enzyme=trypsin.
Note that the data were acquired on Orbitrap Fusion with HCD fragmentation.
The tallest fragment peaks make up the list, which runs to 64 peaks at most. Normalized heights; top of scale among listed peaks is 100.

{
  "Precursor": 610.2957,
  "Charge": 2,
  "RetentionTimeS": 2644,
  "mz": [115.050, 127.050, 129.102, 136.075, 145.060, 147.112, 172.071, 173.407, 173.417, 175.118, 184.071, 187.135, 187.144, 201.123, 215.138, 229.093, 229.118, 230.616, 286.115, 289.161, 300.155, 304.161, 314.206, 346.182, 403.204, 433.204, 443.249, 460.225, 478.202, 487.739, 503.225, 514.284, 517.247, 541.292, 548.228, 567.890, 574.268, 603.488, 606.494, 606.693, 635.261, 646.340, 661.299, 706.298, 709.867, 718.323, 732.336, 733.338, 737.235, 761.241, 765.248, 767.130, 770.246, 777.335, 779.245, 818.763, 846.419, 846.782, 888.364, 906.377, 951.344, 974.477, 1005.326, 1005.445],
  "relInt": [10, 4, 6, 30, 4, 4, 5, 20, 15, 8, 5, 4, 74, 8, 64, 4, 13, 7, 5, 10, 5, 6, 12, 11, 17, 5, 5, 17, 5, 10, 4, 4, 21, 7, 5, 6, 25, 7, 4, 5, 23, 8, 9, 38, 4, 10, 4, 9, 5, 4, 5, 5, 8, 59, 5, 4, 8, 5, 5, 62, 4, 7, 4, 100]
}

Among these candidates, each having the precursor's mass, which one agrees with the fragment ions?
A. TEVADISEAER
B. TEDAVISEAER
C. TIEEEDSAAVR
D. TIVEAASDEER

Option: D; peptide: TIVEAASDEER. Counting the matched b and y ions gives 2 for A, 2 for B, 4 for C and 14 for D.

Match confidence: 0.99
Labelled peaks:
175.12,y1
187.14,a2
201.12,int VE-CO
215.14,b2
229.12,int VE
300.16,int VEA
304.16,y2
314.21,b3
433.20,y3
443.25,b4
503.23,y9++
514.28,b5
548.23,y4
635.26,y5
706.30,y6
777.34,y7
888.36,y8-H2O
906.38,y8
1005.45,y9